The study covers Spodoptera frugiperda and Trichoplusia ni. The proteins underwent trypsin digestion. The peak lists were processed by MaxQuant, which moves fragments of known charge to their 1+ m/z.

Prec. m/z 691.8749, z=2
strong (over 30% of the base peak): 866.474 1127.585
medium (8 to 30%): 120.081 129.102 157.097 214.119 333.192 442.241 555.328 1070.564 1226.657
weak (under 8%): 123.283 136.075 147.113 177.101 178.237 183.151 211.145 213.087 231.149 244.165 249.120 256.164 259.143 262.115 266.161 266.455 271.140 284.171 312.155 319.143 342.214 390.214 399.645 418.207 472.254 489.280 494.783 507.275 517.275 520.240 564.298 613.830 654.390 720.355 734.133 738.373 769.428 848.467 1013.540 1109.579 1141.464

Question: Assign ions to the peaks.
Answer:
| m/z | ion |
|---|---|
| 120.081 | immonium F |
| 129.102 | a2 |
| 147.113 | y1 |
| 157.097 | b2 |
| 213.087 | int(PD) |
| 214.119 | int(VGG) |
| 256.164 | b3 |
| 266.161 | y2-H2O |
| 284.171 | y2 |
| 312.155 | int(PDV) |
| 442.241 | y4 |
| 489.280 | a6 |
| 507.275 | y9++ |
| 517.275 | b6 |
| 555.328 | y5 |
| 564.298 | y11++ |
| 613.830 | y12++ |
| 654.390 | y6 |
| 769.428 | y7 |
| 848.467 | y8-H2O |
| 866.474 | y8 |
| 1013.540 | y9 |
| 1070.564 | y10 |
| 1109.579 | y11-H2O |
| 1127.585 | y11 |
| 1226.657 | y12 |

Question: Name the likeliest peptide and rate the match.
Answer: GVVGGFPDVLGTHK
P(correct): 0.99

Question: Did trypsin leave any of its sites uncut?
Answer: No missed cleavages.

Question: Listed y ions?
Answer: y1, y2, y4, y5, y6, y7, y8, y9, y10, y11 and y12.

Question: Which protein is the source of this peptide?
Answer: Sorting nexin (LOC113508528, A0A7E5X2K8, Trichoplusia ni), residues 464 to 477.